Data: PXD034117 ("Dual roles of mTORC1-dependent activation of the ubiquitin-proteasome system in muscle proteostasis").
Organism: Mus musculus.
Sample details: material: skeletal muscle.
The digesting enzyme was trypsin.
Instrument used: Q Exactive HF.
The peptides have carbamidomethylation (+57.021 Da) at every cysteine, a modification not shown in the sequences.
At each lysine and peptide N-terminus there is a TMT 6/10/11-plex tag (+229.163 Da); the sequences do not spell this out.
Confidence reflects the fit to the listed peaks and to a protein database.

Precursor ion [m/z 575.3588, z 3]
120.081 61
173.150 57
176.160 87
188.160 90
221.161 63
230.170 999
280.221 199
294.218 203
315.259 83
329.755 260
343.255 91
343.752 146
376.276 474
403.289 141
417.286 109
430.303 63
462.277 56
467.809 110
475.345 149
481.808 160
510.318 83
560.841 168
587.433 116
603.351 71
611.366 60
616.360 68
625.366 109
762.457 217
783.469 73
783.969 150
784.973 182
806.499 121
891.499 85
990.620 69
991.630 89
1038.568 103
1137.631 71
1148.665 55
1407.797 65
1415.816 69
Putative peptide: KVFEGETVK (99%)
PTMs: only the fixed ones
Molecular formula: C71[13C]12H137N14[15N]3O21
Calculated mass: 1723.0489 Da
Mass error: +3.3 ppm
Matched intensity: 57%
Bonds covered: 8 of 8
Source protein: Myotilin (Myot, Q9JIF9)
Taxon: Mus musculus
Precursor neutral mass: 1723.055 Da
Peak labels:
230.170 intact tag
376.276 y1
762.457 y5
294.218 b1++
481.808 b4++
475.345 y2
343.752 b2++
587.433 b1
625.366 b7++
417.286 b3++
1038.568 y7
891.499 y6
510.318 b5++
1137.631 y8
616.360 b7-H2O++
120.081 imm F
1148.665 b6